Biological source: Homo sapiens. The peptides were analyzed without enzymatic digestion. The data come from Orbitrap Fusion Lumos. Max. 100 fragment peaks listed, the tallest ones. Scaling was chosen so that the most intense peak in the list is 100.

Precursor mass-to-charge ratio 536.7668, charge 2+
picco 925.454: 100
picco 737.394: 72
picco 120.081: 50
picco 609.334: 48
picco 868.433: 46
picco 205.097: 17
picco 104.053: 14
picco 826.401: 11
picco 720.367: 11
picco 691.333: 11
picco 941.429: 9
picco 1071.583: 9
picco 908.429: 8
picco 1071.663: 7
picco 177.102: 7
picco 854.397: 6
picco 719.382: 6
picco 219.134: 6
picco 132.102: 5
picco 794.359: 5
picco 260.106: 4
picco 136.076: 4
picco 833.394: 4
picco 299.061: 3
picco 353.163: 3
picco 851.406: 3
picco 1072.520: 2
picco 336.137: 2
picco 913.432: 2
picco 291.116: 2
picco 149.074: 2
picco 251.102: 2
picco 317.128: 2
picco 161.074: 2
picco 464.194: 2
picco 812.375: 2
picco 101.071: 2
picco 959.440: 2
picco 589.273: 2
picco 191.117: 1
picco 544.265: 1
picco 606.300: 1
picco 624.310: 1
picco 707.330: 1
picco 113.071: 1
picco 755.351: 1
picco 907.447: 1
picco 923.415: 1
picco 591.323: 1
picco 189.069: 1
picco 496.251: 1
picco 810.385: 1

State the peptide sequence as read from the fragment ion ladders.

Since the precursor at m/z 536.7668 has charge 2+, its neutral mass is 1071.519 Da.

y ladder as read from the C-terminus, with water plus a proton (19.018) as the base:
y1 132.102: +113.084 = L/I
y2 219.134: +87.032 = S
y? 609.334: +390.200 = a gap, not read here
y? 737.394: +128.060 = Q
y? 868.433: +131.039 = M
y? 925.454: +57.021 = G
Whole peptide (MH+) minus the last y ion: 147.07 = F

b series read N-terminus first; origin at a proton (1.007):
b2 205.097: +204.090 = possibly F + G (order not shown)
b3 336.137: +131.040 = M
b4 464.194: +128.057 = Q
b6 691.333: +227.139 = possibly A + R, or L/I + N, or Q + V (order not shown)
b7 854.397: +163.064 = Y
b8 941.429: +87.032 = S
The gap from the last b ion to the whole peptide (MH+, less water) is 113.09, which corresponds to L/I

The steps fix FGMQ{227.139}YSL, where a mass stands for residues that they leave open. L stands for leucine or isoleucine, which have the same mass.

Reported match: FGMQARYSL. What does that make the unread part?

- AR: calculated 227.138, observed 227.139
The whole peptide comes to 1071.517 Da, against 1071.519 measured.

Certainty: 0.99
Peak annotations: immonium Q (101.071), immonium M (104.053), immonium F (120.081), y1+ (132.102), immonium Y (136.076), GM-CO internal (161.074), a2+ (177.102), GM internal (189.069), b2+ (205.097), y2+ (219.134), YS internal (251.102), MQ internal (260.106), GMQ internal (317.128), b3+ (336.137), b4+ (464.194), y5-H2O+ (591.323), y5+ (609.334), b6+ (691.333), y6-H2O+ (719.382), y6-NH3+ (720.367), y6+ (737.394), a7+ (826.401), y7-NH3+ (851.406), b7+ (854.397), y7+ (868.433), y8-H2O+ (907.447), y8-NH3+ (908.429), a8+ (913.432), b8-H2O+ (923.415), y8+ (925.454), b8+ (941.429), parent+ (1072.520)